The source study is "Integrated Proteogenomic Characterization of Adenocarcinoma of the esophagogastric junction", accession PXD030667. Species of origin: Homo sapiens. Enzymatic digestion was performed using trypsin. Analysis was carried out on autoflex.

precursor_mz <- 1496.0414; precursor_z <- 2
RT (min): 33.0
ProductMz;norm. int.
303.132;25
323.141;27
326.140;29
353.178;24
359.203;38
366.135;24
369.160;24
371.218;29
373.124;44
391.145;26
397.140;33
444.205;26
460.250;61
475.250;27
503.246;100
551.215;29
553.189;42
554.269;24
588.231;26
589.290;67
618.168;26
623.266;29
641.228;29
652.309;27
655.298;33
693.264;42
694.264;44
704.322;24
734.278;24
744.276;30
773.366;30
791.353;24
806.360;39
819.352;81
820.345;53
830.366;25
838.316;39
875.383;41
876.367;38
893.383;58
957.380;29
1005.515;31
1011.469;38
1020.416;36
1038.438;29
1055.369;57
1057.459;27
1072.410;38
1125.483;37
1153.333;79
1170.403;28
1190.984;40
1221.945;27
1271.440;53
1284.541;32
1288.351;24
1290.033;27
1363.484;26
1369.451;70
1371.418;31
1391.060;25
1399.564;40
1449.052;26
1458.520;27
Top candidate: SISQSSTDSYSSAASYTDS(ph)S(ph)DDETSPR - strong, 90%
PTMs: phosphorylation on S19 and phosphorylation on S20 | Calculated mass: 2990.0863 Da | Matched intensity: 39% | Cleavages seen: 9 of 26 | From protein: Adenosylhomocysteinase 3 (AHCYL2, Q96HN2) | Position in protein: 147-173 | Measured neutral mass: 2990.068 Da | Residues whose order the peaks leave open: S1-S5, S6-D8, Y10-D18, S25-R27
Fragment assignments:
y3	359.20
int. SSTD	391.15
y4	460.25
a5	475.25
b5	503.25
y5	589.29
y6	704.32
b8	806.36
y7	819.35
b9-18	875.38
b9-17	876.37
b9	893.38
b10-18	1038.44
y9-98	1055.37
b11-18	1125.48
y9	1153.33
y10-98	1170.40
y11-98	1271.44
b13-17	1284.54